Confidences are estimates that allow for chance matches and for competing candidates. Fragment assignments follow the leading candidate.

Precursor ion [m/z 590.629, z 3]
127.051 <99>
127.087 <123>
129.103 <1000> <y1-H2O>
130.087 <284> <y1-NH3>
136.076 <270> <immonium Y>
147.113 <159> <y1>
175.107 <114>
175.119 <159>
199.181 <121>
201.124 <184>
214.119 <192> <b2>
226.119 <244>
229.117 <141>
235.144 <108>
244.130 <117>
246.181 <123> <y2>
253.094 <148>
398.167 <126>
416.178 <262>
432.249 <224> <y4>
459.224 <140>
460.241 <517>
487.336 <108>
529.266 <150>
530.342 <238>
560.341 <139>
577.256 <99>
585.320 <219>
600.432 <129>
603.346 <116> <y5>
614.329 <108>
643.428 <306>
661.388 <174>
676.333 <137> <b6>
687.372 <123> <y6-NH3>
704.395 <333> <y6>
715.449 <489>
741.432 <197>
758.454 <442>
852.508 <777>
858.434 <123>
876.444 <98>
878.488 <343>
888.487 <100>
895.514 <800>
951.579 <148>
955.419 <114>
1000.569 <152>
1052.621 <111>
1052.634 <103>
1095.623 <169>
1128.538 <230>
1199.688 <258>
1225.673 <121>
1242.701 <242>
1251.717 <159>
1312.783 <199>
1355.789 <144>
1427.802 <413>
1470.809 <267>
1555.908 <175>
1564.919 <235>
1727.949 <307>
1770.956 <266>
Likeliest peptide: VNAEYVENFTK[+43.0058]GEVK
Chance of being right: 75%
Neutral mass: 1768.865 Da

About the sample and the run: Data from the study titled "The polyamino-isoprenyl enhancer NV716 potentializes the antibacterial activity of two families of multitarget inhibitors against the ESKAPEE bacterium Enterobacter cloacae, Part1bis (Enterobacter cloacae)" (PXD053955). The specimen is from Enterobacter cloacae. Recorded for this sample: strain: ATCC 23355; material: cell lysate; extract: streptavidin enrichment of click-labelled proteins. Peptides were generated by digestion with trypsin. Tandem mass spectra were obtained on Q Exactive Plus. The software merged each recognised isotope cluster into one peak at charge 1.